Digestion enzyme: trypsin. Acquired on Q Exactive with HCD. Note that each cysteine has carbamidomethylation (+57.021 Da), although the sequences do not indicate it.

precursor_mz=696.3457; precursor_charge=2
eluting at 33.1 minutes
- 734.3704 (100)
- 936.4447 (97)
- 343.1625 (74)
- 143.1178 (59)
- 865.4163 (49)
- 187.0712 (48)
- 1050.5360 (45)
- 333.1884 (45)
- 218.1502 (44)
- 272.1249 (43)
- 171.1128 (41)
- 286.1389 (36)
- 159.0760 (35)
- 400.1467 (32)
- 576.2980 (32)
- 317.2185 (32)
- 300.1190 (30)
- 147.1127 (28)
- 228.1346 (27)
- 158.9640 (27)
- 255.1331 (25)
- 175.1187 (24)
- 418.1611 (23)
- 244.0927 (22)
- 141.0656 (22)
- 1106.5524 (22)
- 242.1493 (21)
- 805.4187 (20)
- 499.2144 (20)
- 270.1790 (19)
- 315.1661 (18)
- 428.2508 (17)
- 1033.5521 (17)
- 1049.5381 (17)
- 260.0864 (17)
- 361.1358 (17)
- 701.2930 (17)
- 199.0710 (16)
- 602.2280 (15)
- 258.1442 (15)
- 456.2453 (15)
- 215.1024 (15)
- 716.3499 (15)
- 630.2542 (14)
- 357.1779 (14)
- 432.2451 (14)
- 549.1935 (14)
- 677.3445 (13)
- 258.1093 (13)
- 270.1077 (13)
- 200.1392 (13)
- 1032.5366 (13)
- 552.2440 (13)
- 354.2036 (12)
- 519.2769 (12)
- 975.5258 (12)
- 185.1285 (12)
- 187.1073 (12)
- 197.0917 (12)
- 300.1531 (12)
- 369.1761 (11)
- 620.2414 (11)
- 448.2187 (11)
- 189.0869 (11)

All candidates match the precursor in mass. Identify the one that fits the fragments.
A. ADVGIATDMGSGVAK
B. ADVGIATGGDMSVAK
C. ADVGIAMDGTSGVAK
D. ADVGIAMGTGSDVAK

Best fit: D

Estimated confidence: 0.99
Annotated peaks: 143.1178 is int. GI-CO | 147.1127 is y1 | 159.0760 is a2 | 171.1128 is int. GI | 185.1285 is int. IA | 187.0712 is b2 | 187.1073 is int. DV-CO | 200.1392 is y2-H2O | 215.1024 is int. DV | 218.1502 is y2 | 242.1493 is int. GIA | 258.1442 is a3 | 260.0864 is int. GSD | 270.1790 is int. VGI | 272.1249 is int. DVG | 286.1389 is b3 | 315.1661 is a4 | 317.2185 is y3 | 343.1625 is b4 | 361.1358 is int. TGSD | 428.2508 is a5 | 432.2451 is y4 | 456.2453 is b5 | 519.2769 is y5 | 576.2980 is y6 | 677.3445 is y7 | 734.3704 is y8 | 865.4163 is y9 | 936.4447 is y10 | 1049.5381 is y11 | 1106.5524 is y12